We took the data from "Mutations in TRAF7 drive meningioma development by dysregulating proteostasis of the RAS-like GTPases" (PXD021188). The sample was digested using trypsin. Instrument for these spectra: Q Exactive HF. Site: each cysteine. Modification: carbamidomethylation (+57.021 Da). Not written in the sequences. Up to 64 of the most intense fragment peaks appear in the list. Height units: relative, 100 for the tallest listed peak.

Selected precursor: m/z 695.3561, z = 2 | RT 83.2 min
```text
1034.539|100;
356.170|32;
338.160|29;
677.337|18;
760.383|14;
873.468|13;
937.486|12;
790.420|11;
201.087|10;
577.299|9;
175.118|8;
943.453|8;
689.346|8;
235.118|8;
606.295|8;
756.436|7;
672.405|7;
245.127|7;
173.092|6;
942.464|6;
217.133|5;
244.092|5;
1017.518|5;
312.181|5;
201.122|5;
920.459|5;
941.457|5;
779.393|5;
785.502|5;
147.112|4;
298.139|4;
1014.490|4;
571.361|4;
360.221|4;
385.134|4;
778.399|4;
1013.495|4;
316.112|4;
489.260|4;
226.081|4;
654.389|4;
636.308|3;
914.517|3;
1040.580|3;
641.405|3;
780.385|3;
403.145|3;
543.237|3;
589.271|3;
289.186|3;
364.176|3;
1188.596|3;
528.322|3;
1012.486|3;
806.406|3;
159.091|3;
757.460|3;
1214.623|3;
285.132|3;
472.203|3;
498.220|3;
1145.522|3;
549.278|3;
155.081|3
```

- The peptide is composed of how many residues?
  Number of residues: 12.

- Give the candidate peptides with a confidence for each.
  AFHPFIAGPYNR, probability 0.99

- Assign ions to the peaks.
    155.081 GP internal
  175.118 y1
  217.133 PF-CO internal
  235.118 HP internal
  245.127 PF internal
  285.132 FH internal
  338.160 b3-H2O
  356.170 b3
  549.278 y4
  589.271 y5-NH3
  606.295 y5
  677.337 y6
  790.420 y7
  920.459 y8-NH3
  937.486 y8
  1017.518 y9-NH3
  1034.539 y9